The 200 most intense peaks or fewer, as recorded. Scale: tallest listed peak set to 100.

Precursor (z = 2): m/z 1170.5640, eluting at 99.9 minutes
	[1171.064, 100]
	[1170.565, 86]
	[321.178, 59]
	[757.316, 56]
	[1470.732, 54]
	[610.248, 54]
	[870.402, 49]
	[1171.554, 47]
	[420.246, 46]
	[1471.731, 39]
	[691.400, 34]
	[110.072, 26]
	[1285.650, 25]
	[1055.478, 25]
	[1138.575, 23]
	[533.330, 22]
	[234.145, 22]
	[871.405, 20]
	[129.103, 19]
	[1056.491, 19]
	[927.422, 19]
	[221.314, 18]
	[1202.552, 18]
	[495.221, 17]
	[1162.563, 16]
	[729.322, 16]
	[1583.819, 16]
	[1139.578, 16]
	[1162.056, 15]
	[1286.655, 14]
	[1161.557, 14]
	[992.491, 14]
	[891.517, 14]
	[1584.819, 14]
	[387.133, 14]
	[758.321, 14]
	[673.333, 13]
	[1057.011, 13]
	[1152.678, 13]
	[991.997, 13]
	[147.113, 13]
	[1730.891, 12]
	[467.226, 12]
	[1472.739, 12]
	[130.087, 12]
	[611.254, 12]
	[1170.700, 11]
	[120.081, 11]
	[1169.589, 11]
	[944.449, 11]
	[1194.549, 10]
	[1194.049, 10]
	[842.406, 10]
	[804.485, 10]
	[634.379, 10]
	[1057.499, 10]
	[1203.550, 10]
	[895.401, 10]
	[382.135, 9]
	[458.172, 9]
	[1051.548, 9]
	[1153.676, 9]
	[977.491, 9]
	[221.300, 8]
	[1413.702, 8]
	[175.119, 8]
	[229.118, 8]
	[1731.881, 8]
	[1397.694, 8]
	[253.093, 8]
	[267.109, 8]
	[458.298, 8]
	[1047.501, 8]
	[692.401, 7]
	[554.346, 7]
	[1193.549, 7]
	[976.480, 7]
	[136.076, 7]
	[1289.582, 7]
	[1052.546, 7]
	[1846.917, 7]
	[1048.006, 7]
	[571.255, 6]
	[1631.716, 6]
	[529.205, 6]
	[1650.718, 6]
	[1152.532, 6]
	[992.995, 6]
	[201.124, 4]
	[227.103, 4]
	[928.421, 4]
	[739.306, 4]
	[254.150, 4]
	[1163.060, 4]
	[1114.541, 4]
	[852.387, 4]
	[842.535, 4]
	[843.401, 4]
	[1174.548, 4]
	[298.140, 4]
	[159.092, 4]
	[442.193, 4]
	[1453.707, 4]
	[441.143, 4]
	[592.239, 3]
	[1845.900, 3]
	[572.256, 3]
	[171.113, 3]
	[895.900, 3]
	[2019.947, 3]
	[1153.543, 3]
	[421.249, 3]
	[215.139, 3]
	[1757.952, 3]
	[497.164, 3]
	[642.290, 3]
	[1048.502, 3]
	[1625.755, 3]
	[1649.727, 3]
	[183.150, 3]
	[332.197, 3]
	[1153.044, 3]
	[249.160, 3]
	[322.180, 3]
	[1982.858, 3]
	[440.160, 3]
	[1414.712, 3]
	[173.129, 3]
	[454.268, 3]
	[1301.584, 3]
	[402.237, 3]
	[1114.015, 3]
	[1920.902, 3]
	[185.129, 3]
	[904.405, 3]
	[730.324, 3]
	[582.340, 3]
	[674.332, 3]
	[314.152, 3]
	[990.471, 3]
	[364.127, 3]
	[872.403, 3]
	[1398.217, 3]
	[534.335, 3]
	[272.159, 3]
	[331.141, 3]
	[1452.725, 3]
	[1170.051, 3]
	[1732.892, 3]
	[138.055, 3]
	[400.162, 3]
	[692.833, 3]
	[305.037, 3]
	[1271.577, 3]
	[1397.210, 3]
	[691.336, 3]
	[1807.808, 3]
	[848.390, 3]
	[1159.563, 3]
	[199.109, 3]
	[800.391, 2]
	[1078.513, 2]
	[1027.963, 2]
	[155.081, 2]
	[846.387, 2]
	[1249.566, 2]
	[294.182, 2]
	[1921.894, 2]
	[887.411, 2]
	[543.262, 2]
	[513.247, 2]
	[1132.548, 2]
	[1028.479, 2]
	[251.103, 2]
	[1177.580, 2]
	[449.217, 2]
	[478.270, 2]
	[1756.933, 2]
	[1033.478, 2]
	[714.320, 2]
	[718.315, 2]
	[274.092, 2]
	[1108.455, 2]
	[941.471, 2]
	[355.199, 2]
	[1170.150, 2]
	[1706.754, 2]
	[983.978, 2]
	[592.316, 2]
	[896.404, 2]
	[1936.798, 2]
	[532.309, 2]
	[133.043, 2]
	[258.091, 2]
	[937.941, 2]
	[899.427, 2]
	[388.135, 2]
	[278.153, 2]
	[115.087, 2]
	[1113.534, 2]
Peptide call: LDEHDFLGQFSC[Carbamidomethyl]SLGTIVSSK
Estimated confidence: very high
Modified residues: carbamidomethylation on C12
Molecular formula: C102H158N26O35S
Precursor error: +1.3 ppm
Taxon: Homo sapiens
Neutral mass: 2339.113 Da
Order taken from the database: none
Annotation: 147.113: y1; 234.145: y2; 321.178: y3; 420.246: y4; 533.330: y5; 634.379: y6; 691.400: y7; 804.485: y8; 891.517: y9; 1051.548: y10; 1138.575: y11; 1285.650: y12; 1413.702: y13; 1470.732: y14; 1583.819: y15; 1730.891: y16; 1845.900: y17; 991.997: y18++; 1114.015: y20++; 229.118: b2; 495.221: b4; 610.248: b5; 757.316: b6; 870.402: b7; 927.422: b8; 1055.478: b9; 1202.552: b10; 1289.582: b11; 1649.727: b14; 1706.754: b15; 1807.808: b16; 904.405: b16++; 2019.947: b18; 129.103: y1-H2O; 130.087: y1-NH3; 402.237: y4-H2O; 1452.725: y14-H2O; 1453.707: y14-NH3; 1047.501: y19-H2O++; 592.239: b5-H2O; 739.306: b6-H2O; 852.387: b7-H2O; 1271.577: b11-H2O; 1631.716: b14-H2O; 895.401: b16-H2O++; 201.124: a2; 467.226: a4; 729.322: a6; 842.406: a7; 899.427: a8; 1174.548: a10; 1161.557: prec-H2O++; 1170.565: prec++; 171.113: LG internal; 215.139: TI internal; 253.093: HD internal; 254.150: LGT-H2O internal; 267.109: EH internal; 272.159: LGT internal; 364.127: DEH-H2O internal; 382.135: DEH internal; 400.162: HDF internal; 497.164: DEHD internal; 513.247: HDFL internal; 529.205: EHDF internal; 110.072: imm(H); 120.081: imm(F); 133.043: imm(C(cam)); 322.180: y3 13C; 421.249: y4 13C; 534.335: y5 13C; 611.254: b5 13C; 692.401: y7 13C; 730.324: a6 13C; 758.321: b6 13C; 871.405: b7 13C; 872.403: b7 13C2; 895.900: b16-H2O++ 13C; 896.404: b16-H2O++ 13C2; 928.421: b8 13C; 992.491: y18++ 13C; 992.995: y18++ 13C2; 1048.006: y19-H2O++ 13C; 1048.502: y19-H2O++ 13C2; 1052.546: y10 13C; 1056.491: b9 13C; 1057.499: b9 13C2; 1139.578: y11 13C; 1162.056: prec-H2O++ 13C; 1162.563: prec-H2O++ 13C2; 1163.060: prec-H2O++ 13C3; 1171.064: prec++ 13C; 1203.550: b10 13C; 1286.655: y12 13C; 1414.712: y13 13C; 1471.731: y14 13C; 1472.739: y14 13C2; 1584.819: y15 13C; 1650.718: b14 13C; 1731.881: y16 13C; 1732.892: y16 13C2; 1846.917: y17 13C

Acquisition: The sample was taken from Homo sapiens. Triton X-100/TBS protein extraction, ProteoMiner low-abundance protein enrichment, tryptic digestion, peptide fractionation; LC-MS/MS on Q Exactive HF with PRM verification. Experimental condition: material: bladder tissue; method: LC-MS/MS, Q Exactive HF. Protease: trypsin. Method used for fragmentation: HCD.